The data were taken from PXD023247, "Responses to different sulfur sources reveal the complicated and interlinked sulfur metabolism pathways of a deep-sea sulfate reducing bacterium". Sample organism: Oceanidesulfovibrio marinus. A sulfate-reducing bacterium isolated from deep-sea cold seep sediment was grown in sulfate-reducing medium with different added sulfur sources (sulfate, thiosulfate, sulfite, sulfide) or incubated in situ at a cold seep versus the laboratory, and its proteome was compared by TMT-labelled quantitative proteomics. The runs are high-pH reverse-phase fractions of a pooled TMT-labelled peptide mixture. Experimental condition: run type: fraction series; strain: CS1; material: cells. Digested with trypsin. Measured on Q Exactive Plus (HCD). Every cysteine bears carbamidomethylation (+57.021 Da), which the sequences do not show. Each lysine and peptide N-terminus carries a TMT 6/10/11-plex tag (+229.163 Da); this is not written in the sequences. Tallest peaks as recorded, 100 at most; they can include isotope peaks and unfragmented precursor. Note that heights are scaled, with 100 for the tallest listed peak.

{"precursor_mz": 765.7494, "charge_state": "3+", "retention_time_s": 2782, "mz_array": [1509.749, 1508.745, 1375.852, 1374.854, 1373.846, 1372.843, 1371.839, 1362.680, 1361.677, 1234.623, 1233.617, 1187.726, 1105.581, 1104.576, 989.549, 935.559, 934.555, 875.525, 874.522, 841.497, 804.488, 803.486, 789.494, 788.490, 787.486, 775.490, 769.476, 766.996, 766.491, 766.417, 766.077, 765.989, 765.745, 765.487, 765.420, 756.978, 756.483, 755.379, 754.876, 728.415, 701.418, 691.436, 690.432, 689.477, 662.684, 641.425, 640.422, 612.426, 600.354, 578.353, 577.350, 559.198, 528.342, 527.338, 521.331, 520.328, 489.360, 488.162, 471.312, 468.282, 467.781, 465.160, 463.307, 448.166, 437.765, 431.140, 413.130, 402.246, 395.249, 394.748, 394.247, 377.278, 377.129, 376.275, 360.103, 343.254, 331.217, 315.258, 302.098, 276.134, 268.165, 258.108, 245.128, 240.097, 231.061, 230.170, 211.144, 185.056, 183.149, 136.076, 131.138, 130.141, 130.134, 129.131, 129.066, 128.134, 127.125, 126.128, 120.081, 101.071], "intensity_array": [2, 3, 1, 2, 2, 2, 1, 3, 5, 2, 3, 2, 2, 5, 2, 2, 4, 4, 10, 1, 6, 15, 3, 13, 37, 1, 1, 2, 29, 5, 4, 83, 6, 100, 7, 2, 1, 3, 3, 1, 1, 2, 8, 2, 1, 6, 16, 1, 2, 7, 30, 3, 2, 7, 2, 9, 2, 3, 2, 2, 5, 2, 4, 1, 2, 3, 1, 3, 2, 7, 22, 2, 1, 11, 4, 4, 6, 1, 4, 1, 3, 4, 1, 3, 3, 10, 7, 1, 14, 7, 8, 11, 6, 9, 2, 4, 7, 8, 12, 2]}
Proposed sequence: TPVLYAN(deam)DEQFPLGGSK, probability 0.99
PTMs: deamidation on N7
Precursor error: +2.8 ppm
Explained intensity: 61%
Bonds covered: 15 of 16
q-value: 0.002
From protein: Transketolase (E8L03_20690, A0ABX6NNI3)
Position in protein: 476-492
Measured neutral mass: 2294.226 Da
What each peak is:
m/z 376.275: y1
m/z 463.307: y2
m/z 520.328: y3
m/z 577.350: y4
m/z 690.432: y5
m/z 787.486: y6
m/z 394.247: y6^2
m/z 934.555: y7
m/z 467.781: y7^2
m/z 331.217: b1
m/z 527.338: b3
m/z 640.422: b4
m/z 803.486: b5
m/z 874.522: b6
m/z 989.549: b7
m/z 1104.576: b8
m/z 1233.617: b9
m/z 1361.677: b10
m/z 1508.745: b11
m/z 769.476: y6-H2O
m/z 612.426: a4
m/z 775.490: a5
m/z 765.745: precursor^3
m/z 183.149: int PL-CO
m/z 211.144: int PL
m/z 231.061: int N(deam)D
m/z 240.097: int EQ-H2O
m/z 245.128: int FP
m/z 258.108: int EQ
m/z 268.165: int PLG
m/z 276.134: int QF
m/z 302.098: int AN(deam)D
m/z 360.103: int N(deam)DE
m/z 431.140: int AN(deam)DE
m/z 465.160: int YAN(deam)D
m/z 488.162: int N(deam)DEQ
m/z 101.071: immonium Q
m/z 120.081: immonium F
m/z 136.076: immonium Y
m/z 230.170: tag ion
m/z 126.128: tag reporter
m/z 127.125: tag reporter
m/z 128.134: tag reporter
m/z 129.131: tag reporter
m/z 130.134: tag reporter
m/z 130.141: tag reporter
m/z 131.138: tag reporter
m/z 377.278: y1 isotope
m/z 394.748: y6^2 isotope
m/z 395.249: y6^2 2nd isotope
m/z 468.282: y7^2 isotope
m/z 521.331: y3 isotope
m/z 528.342: b3 isotope
m/z 578.353: y4 isotope
m/z 641.425: b4 isotope
m/z 691.436: y5 isotope
m/z 766.077: precursor^3 isotope
m/z 766.417: precursor^3 2nd isotope
m/z 788.490: y6 isotope
m/z 789.494: y6 2nd isotope
m/z 804.488: b5 isotope
m/z 875.525: b6 isotope
m/z 935.559: y7 isotope
m/z 1105.581: b8 isotope
m/z 1234.623: b9 isotope
m/z 1362.680: b10 isotope
m/z 1509.749: b11 isotope